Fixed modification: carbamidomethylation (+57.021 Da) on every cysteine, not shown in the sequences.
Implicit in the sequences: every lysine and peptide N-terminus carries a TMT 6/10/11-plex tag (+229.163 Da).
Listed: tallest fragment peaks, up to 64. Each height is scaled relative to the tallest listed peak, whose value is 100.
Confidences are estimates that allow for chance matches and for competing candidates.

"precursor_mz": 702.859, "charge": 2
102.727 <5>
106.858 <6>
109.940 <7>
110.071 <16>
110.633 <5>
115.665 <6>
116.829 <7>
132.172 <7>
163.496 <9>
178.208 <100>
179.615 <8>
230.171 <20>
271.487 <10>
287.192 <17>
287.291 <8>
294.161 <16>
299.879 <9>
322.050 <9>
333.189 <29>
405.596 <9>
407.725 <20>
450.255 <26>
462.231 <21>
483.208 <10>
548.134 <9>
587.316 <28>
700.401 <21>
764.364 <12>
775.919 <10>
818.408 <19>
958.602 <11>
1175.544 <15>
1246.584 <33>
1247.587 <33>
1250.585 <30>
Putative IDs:
  GYHLNEEGTR (0.99)
Matched intensity: 36%
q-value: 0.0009
Neutral mass: 1403.703 Da
Labelled peaks:
- y3, 333.19
- y4, 462.23
- y7, 818.41
- b1, 287.19
- b2, 450.26
- b3, 587.32
- b4, 700.40
- b5++, 407.73
- immonium H, 110.07
- cleaved tag, 230.17

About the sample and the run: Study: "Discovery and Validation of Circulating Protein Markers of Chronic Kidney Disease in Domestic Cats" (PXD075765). The specimen is from Felis catus. The study sought serum protein biomarkers for early detection of chronic kidney disease in domestic cats. Serum from cats with chronic kidney disease and healthy control cats was profiled by shotgun proteomics in two independent cohorts. Protease: trypsin. Data acquired on Orbitrap Fusion Lumos.